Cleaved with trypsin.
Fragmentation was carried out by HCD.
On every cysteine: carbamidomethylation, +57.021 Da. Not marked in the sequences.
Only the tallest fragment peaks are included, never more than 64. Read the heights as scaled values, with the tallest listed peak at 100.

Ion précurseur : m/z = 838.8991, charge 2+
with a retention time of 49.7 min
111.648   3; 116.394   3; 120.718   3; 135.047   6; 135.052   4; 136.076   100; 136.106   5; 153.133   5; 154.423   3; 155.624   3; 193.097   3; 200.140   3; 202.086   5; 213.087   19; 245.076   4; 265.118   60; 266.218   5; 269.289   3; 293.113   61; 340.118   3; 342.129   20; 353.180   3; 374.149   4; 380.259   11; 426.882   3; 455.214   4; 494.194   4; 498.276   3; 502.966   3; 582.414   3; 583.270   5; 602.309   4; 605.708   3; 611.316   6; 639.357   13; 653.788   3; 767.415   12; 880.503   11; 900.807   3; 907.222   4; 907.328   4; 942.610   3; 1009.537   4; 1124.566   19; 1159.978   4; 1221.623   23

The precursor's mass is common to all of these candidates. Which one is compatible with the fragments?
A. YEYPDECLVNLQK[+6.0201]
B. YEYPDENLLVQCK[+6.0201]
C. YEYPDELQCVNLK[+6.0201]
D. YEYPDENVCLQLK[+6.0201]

Answer: C

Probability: 99%
Identified fragments:
153.13  y1
266.22  y2
380.26  y3
639.36  y5
767.42  y6
880.50  y7
1009.54  y8
1124.57  y9
1221.62  y10
611.32  y10(2+)
293.11  b2
136.11  y1-NH3
602.31  y10-H2O(2+)
265.12  a2
213.09  internal-PD
245.08  internal-DE
342.13  internal-PDE
374.15  internal-CVN
455.21  internal-PDEL
583.27  internal-PDELQ
136.08  imm. Y